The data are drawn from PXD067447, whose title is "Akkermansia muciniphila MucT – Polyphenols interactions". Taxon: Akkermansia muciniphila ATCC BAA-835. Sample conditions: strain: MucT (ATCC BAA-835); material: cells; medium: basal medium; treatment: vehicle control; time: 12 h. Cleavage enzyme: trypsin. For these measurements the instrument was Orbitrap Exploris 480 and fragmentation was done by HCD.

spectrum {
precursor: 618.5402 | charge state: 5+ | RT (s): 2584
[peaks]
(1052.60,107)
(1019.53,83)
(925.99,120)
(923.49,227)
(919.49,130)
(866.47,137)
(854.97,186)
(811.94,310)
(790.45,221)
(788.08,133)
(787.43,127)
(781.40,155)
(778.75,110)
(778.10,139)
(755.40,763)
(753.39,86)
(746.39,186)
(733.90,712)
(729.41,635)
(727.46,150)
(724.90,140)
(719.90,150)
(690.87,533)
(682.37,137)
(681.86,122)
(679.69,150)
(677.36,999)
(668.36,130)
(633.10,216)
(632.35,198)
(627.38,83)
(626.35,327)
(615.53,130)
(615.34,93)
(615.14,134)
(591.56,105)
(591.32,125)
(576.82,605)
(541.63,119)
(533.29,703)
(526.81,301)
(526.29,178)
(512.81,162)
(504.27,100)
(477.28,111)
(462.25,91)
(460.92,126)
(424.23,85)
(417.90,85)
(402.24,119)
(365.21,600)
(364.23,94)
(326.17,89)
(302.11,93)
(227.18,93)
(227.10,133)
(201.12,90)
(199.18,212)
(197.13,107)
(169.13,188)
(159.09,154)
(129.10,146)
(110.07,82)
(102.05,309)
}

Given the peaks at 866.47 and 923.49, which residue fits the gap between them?
Delta = 57.02; match: glycine (G) (residue mass 57.02).

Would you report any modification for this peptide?
No, none to report.

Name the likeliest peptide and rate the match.
1. LIDRKTPEVWDILEEVTKGHPVMLNR (prob. 99%)

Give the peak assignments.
{"y3": 402.24, "y4": 533.29, "y5": 632.35, "y6": 729.41, "y6++": 365.21, "y7": 866.47, "y8": 923.49, "y8++": 462.25, "y9++": 526.29, "y10++": 576.82, "y11++": 626.35, "y11+++": 417.90, "y12++": 690.87, "y12+++": 460.92, "y13++": 755.40, "y14++": 811.94, "y14+++": 541.63, "y16++": 925.99, "y17+++": 679.69, "y20+++": 788.08, "b2": 227.18, "b6++": 364.23, "b8++": 477.28, "b9": 1052.60, "b9++": 526.81, "b11++": 677.36, "b12++": 733.90, "b13++": 790.45, "b14++": 854.97, "b15++": 919.49, "b20+++": 787.43, "y12-H2O++": 681.86, "y12-NH3++": 682.37, "y13-H2O++": 746.39, "b11-H2O++": 668.36, "b12-H2O++": 724.90, "a2": 199.18, "parent-NH3^5": 615.14, "internal-PV-CO": 169.13, "internal-PV": 197.13, "internal-VT": 201.12, "internal-PE": 227.10, "internal-WD": 302.11, "internal-PEV": 326.17, "internal-TKGH": 424.23, "imm. E": 102.05, "imm. H": 110.07, "imm. W": 159.09, "parent-NH3^5 isotope": 615.34, "parent-NH3^5 2nd isotope": 615.53}

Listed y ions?
y3, y4, y5, y6, y7, y8, y9, y10, y11, y12, y13, y14, y16, y17 and y20.